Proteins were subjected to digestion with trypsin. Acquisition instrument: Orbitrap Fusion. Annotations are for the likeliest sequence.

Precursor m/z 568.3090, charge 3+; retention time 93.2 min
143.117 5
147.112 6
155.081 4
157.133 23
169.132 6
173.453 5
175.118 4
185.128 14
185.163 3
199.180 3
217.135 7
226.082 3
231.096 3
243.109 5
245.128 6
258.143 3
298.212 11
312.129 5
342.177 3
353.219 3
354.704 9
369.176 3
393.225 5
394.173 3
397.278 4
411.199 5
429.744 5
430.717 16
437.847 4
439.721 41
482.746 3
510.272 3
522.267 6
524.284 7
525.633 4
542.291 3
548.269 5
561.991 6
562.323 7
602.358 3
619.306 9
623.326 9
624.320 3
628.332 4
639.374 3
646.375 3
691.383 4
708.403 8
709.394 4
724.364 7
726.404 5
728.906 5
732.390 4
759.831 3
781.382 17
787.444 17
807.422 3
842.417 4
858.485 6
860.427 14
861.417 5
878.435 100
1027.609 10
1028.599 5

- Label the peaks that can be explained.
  [(175.118, "y1 +R"), (393.225, "y3 +AF"), (522.267, "y4 +E"), (724.364, "y6 +TT"), (781.382, "y7 +G"), (878.435, "y8 +P"), (439.721, "y8++"), (185.128, "b2 +AI"), (298.212, "b3 +I"), (397.278, "b4 +V"), (639.374, "b6 +NQ"), (726.404, "b7 +S"), (860.427, "y8-H2O"), (861.417, "y8-NH3"), (430.717, "y8-H2O++"), (807.422, "y15-H2O++"), (708.403, "b7-H2O"), (709.394, "b7-NH3"), (157.133, "a2"), (155.081, "internal PG"), (231.096, "internal TE"), (243.109, "internal NQ"), (342.177, "internal VNQ")]

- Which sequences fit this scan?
  AIIVNQSVPGTTEAFR
Certainty: 0.99
Could also be: none found

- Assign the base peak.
  The signal at m/z 878.435 corresponds to y8, namely the last 8 residues (PGTTEAFR), charge 1+.

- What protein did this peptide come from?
  Periplasmic binding protein domain-containing protein (CLOSTASPAR_02142, C0CYR5, [Clostridium] asparagiforme), residues 135 to 150 (other genes whose proteins hold it: 1).

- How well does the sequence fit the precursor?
  Theoretical m/z = 568.3089, thus error = +0.1 ppm.